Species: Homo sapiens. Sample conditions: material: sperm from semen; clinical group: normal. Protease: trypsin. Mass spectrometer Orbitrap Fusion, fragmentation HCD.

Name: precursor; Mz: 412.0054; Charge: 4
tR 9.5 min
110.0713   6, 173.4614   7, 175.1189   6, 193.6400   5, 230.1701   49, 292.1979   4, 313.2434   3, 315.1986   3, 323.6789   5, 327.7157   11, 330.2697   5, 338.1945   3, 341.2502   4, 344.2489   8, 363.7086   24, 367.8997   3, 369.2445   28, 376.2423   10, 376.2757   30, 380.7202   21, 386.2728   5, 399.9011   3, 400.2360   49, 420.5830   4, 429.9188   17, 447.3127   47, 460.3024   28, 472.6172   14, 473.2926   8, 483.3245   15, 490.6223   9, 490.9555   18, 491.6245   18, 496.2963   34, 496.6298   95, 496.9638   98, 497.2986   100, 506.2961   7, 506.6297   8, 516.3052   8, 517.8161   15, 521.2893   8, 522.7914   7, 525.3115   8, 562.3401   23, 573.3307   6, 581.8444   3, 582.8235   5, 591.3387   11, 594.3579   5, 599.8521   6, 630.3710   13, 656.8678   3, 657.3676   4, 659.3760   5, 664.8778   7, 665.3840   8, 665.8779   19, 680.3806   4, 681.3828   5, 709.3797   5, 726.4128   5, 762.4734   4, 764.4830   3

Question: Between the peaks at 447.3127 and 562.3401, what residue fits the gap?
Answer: Delta = 115.0274; match: aspartate (D) (residue mass 115.0269).

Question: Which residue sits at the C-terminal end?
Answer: Lysine [K].

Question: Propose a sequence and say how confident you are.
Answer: [TMT6plex]-RPQDK[TMT6plex]DAK[TMT6plex]
Conf.: almost certain, 99%

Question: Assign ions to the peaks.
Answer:
b1^2+ 193.64
intact tag 230.17
b4^2+ 363.71
y1 376.28
b1 386.27
b6^3+ 400.24
y7^3+ 420.58
y2 447.31
y4^2+ 460.30
b2 483.32
y5^2+ 517.82
y3 562.34
y6-NH3^2+ 573.33
y6^2+ 581.84
b6-NH3^2+ 591.34
b3-NH3 594.36
b6^2+ 599.85
y7^2+ 630.37
b4-NH3 709.38
b4 726.41

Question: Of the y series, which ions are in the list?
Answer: y1, y2, y3, y4, y5, y6 and y7.

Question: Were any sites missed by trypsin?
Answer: Total missed: 1 (after K5).

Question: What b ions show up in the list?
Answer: b1, b2, b4 and b6.

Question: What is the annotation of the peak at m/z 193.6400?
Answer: The peak at m/z 193.6400 is assigned to b1^2+, which represents the first residue (R), charge 2+.